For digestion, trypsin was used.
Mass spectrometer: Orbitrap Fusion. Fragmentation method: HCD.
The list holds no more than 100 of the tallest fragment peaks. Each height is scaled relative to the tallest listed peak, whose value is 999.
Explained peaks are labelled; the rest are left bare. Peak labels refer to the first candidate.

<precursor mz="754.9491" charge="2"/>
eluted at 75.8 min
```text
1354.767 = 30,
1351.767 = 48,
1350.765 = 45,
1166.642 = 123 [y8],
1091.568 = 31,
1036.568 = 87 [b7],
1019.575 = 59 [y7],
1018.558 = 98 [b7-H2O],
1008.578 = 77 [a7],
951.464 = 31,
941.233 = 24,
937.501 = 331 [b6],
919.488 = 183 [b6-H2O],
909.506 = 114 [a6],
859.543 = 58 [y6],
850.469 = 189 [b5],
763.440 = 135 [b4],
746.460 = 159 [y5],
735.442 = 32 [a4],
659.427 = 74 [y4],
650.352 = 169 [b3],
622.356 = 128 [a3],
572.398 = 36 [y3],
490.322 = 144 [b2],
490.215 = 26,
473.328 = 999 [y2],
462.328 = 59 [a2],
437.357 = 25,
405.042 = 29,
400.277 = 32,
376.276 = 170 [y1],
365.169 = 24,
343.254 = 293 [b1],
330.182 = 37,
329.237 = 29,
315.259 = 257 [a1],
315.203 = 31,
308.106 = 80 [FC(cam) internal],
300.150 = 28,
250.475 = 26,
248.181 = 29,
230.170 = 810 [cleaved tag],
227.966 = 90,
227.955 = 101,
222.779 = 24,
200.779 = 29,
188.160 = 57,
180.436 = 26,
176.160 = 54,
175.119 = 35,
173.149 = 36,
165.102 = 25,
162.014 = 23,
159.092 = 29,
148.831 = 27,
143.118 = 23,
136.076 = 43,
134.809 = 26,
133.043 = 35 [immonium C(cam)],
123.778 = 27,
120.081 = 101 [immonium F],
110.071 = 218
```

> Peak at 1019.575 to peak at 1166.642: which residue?
Between the peaks lies a gap of 147.067, matching phenylalanine (F), for which the residue mass is 147.068.

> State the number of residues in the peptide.
9 residues.

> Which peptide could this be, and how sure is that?
(tmt)-IFC(cam)LSSVPK(tmt)
P(correct): 0.99

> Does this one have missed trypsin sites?
Count: 0.

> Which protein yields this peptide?
Alanine--tRNA ligase, cytoplasmic (AlaRS, Q9VLM8), residues 901 to 909 (not unique: other genes encoding it, 1).